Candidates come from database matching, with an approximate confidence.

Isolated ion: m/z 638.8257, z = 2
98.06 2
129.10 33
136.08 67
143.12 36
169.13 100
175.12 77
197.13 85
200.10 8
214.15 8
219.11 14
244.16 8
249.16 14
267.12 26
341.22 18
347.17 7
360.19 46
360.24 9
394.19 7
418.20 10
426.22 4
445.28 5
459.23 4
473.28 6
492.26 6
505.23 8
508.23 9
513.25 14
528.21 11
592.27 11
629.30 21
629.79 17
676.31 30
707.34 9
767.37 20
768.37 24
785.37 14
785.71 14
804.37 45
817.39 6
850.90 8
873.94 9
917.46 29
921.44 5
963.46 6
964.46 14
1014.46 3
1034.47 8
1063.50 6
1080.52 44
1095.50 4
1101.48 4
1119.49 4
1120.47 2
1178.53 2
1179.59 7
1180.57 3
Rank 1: PVYIQYSNHR (very high, 99%)
Modifications: none | Molecular formula: C58H85N17O16 | Mass error: +0.6 ppm | Backbone bonds with an ion: 8 of 9 | Protein: Polypyrimidine tract-binding protein 3 (Ptbp3, Q8BHD7) | Location: 96-105 | Neutral mass: 1275.637 Da | Peptide ends: one end was not made by the enzyme
Fragment annotation:
  136.08 imm(Y)
  169.13 a_2
  175.12 y_1
  197.13 b_2
  360.19 b_3
  426.22 y_3
  459.23 y_7^2
  473.28 b_4
  513.25 y_4
  676.31 y_5
  804.37 y_6
  917.46 y_7
  1063.50 y_8-NH3
  1080.52 y_8
  1179.59 y_9

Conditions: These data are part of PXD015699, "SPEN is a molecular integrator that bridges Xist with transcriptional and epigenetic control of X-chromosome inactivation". Sample source (organism): Mus musculus. Sample details: material: nuclear extract; extract: GFP-trap immunoprecipitate. enzyme=trypsin. Data were collected with HCD fragmentation on Q Exactive HF-X.